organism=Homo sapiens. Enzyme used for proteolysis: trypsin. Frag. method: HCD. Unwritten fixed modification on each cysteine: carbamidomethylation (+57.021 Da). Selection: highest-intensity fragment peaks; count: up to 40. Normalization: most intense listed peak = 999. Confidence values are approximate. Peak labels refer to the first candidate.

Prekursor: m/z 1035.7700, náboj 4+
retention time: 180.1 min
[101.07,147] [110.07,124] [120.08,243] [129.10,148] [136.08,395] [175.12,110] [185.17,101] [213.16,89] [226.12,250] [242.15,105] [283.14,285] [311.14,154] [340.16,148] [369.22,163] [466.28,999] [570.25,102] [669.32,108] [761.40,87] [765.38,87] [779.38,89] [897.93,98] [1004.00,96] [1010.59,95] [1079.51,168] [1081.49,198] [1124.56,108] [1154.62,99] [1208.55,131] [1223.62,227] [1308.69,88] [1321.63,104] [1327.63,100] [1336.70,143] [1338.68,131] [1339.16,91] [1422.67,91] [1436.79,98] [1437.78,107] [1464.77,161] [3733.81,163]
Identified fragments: 175.12 [y1 +R] | 369.22 [y3 +PP] | 466.28 [y4 +P] | 761.40 [y7 +TGH] | 1079.51 [y10 +CSA] | 1208.55 [y11 +E] | 1321.63 [y12 +L] | 1422.67 [y13 +T] | 897.93 [y17^2] | 1004.00 [y19^2 +LV] | 311.14 [b2 +YF] | 779.38 [b7] | 1124.56 [b10 +PTF] | 1223.62 [b11 +V] | 1336.70 [b12 +I] | 1464.77 [b13 +Q] | 283.14 [a2] | 340.16 [a3] | 185.17 [internal VI-CO] | 213.16 [internal VI] | 226.12 [internal QP] | 242.15 [internal IQ] | 570.25 [internal PQNTE] | 669.32 [internal PQNTEV] | 101.07 [Imm-Q] | 110.07 [Imm-H] | 120.08 [Imm-F] | 136.08 [Imm-Y]
Match: YFGSPARPTFVIQPQNTEVLVGESVTLECSATGHPPPR at M+1
Reliability: tentative, 45%
Not ruled out: YFGSPARPTFVIQPQN[Deamidated]TEVLVGESVTLECSATGHPPPR (doubtful, 25%); YFGSPARPTFVIQPQ[Deamidated]NTEVLVGESVTLECSATGHPPPR (doubtful, 15%)
From protein: Peroxidasin homolog (PXDN, Q92626) | Residues: 335-372 | Taxon: Homo sapiens | Precursor neutral mass: 4139.051 Da (M+1 peak)